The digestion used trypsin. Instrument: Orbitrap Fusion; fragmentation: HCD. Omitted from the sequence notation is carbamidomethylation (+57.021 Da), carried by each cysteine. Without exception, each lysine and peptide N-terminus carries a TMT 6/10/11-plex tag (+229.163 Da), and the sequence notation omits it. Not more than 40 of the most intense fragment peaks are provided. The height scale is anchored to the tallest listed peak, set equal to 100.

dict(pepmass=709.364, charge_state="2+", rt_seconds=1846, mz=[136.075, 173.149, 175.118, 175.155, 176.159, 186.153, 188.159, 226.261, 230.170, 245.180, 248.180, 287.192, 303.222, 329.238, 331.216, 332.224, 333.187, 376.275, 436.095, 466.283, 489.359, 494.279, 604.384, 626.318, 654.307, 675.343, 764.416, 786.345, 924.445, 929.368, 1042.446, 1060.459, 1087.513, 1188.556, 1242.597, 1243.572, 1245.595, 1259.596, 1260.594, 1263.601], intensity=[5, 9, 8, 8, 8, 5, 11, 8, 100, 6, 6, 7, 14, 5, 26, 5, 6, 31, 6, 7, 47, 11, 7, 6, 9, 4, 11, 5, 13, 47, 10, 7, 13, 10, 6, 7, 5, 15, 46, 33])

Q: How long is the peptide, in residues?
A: Number of residues: 7.

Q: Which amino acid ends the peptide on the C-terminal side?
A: Lysine [K].

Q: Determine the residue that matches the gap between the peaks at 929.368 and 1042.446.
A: Subtraction gives 113.078, which matches the residue mass of leucine or isoleucine (L/I) (113.084).

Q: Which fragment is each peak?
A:
136.08  Imm-Y
230.17  whole tag
303.22  a1
331.22  b1
376.28  y1
436.10  internal-CCD
466.28  a2
489.36  y2
494.28  b2
604.38  y3
626.32  a3
654.31  b3
764.42  y4
924.45  y5
929.37  b5
1042.45  b6
1087.51  y6

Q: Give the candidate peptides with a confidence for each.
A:
1. TYCCDLK, probability 0.99

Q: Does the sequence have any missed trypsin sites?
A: Zero missed sites.

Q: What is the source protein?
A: Mitochondrial carrier homolog 2 (MTCH2, Q9Y6C9), residues 294 to 300.

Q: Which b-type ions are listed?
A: b1, b2, b3, b5 and b6.